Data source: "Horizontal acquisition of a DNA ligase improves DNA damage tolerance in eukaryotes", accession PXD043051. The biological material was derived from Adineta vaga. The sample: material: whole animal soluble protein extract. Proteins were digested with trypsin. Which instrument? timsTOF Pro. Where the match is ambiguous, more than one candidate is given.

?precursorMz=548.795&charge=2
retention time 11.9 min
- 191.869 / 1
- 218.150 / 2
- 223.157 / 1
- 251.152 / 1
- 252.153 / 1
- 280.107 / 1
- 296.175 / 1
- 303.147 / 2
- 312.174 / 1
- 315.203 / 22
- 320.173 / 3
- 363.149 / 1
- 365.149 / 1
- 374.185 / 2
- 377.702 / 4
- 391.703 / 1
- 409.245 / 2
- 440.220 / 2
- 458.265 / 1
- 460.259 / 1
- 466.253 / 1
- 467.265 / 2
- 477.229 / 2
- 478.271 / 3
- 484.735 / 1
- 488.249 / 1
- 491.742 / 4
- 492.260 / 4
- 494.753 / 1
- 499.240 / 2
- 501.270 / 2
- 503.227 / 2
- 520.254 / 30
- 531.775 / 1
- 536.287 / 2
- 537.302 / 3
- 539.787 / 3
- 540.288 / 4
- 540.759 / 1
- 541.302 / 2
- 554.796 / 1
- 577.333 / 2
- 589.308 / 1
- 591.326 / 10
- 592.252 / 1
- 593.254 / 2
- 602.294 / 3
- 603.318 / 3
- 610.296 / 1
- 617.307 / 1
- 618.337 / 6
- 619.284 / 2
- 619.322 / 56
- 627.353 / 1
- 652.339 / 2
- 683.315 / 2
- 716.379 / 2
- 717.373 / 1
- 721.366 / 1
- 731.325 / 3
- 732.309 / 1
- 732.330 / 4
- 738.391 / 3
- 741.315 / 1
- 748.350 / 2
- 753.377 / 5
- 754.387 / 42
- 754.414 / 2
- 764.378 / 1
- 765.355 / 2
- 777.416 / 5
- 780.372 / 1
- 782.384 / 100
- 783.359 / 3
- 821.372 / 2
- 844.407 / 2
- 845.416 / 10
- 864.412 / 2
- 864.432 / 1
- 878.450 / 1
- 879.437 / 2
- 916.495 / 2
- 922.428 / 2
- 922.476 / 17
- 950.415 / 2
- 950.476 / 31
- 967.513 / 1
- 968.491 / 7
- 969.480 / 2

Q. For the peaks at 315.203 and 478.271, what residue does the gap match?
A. Here the gap is 163.068, a match for tyrosine (Y) with its residue mass of 163.063.

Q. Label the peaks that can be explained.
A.
218.150  y2+ +AK
315.203  y3+ +P
478.271  y4+ +Y
577.333  y5+ +V
777.416  y7+ +AE
467.265  y8++ +R
320.173  b2+ +YR
520.254  b4+ +AE
619.322  b5+ +V
782.384  b6+ +Y
879.437  b7+ +P
440.220  b7++
950.476  b8+ +A
460.259  y4-H2O+
916.495  y8-NH3+
303.147  b2-NH3+
374.185  b3-NH3+
503.227  b4-NH3+
602.294  b5-NH3+
764.378  b6-H2O+
765.355  b6-NH3+
492.260  a4+
591.326  a5+
754.387  a6+
922.476  a8+
539.787  p-H2O++
540.288  p-NH3++

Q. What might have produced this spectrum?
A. YRAEVYPAK (99%)